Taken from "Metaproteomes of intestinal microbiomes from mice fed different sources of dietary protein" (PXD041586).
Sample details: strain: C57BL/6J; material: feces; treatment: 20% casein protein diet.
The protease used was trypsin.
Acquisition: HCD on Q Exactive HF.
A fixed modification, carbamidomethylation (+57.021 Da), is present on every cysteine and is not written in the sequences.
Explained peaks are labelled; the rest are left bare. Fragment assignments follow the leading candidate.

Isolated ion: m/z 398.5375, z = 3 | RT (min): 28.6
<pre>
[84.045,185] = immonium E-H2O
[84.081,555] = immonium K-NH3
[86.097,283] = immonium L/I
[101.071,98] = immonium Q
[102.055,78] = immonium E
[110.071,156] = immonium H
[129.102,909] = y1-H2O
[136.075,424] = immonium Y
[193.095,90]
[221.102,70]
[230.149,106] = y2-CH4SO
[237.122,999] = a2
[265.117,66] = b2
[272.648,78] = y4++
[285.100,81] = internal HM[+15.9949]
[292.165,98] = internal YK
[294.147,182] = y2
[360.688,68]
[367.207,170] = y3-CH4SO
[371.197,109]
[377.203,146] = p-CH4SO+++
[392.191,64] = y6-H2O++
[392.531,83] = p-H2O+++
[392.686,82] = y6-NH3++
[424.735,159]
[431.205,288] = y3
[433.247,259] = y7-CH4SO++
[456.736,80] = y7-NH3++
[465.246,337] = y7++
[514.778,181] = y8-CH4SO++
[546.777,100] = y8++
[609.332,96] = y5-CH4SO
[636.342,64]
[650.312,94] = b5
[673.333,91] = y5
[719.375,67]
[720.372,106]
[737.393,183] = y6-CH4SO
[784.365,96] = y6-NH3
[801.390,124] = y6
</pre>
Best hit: TYKQEIHM[+15.9949]K [99%]
Mods: oxidation on M8
Chemical formula: C52H84N14O16S
Precursor error: -0.3 ppm
Backbone bonds with an ion: 7 of 8
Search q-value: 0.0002
Source protein: Carboxypeptidase B (Cpb1, B2RS76)
Residues: 194-202
Stretches of unproven order: M8-K9